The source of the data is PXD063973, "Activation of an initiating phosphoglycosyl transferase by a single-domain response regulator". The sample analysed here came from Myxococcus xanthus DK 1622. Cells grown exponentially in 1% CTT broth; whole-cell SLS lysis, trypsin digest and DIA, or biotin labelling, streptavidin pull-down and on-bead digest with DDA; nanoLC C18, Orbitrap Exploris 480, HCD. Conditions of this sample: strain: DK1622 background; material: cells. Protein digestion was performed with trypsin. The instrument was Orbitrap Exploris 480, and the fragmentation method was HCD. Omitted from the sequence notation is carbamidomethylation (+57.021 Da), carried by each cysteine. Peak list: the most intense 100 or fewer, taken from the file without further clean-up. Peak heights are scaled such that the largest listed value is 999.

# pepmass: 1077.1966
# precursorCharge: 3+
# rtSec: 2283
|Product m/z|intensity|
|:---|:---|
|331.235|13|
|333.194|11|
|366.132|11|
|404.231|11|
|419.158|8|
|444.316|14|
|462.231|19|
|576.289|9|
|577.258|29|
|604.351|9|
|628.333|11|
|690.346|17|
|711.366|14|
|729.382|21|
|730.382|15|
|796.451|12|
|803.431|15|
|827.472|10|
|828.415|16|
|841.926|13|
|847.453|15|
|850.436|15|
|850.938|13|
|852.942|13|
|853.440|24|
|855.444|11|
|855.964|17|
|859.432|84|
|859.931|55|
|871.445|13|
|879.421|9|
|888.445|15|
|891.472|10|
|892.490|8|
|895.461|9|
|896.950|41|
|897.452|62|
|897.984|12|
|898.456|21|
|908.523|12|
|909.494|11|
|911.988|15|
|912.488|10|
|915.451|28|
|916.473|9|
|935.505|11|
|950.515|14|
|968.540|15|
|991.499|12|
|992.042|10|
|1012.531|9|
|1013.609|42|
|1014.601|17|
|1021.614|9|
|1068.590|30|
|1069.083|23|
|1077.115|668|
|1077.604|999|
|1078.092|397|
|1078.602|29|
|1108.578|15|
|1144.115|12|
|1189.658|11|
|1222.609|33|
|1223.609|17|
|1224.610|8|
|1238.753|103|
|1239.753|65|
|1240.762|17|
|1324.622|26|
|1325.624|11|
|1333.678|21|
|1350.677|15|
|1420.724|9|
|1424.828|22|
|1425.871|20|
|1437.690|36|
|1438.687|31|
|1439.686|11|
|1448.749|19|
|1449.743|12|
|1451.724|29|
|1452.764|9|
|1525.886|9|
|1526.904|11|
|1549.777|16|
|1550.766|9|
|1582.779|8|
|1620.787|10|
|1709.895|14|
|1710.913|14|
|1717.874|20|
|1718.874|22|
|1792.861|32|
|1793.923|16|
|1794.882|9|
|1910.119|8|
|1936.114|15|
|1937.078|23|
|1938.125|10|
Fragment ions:
- 462.231: y(4)
- 577.258: y(5) +N[Deamidated]
- 690.346: y(6) +I
- 803.431: y(7) +I
- 950.515: y(8) +F
- 1108.578: y(10) +GT
- 1222.609: y(11) +N
- 1350.677: y(12) +Q
- 1451.724: y(13) +T
- 1582.779: y(14) +M
- 1792.861: y(16) +PL
- 896.950: y(16)++
- 828.415: b(7)
- 991.499: b(8) +Y
- 1324.622: b(11) +FGE
- 1437.690: b(12) +I
- 888.445: y(16)-NH3++
- 897.452: y(16)++ iso1
- 1223.609: y(11) iso1
- 1224.610: y(11) iso2
- 1325.624: b(11) iso1
- 1438.687: b(12) iso1
- 1439.686: b(12) iso2
Ranking:
1) DVKEQEVYFGEIPLMTQNGTFIIN[Deamidated]GTER	90%
Chemical formula: C143H221N35O48S | Calculated monoisotopic mass: 3228.5649 Da | Error: +1.0 ppm | Explained intensity: 13% | Protein match: DNA-directed RNA polymerase subunit beta (rpoB, Q1D7U3) | Protein's organism: Myxococcus xanthus | Measured neutral mass: 3228.568 Da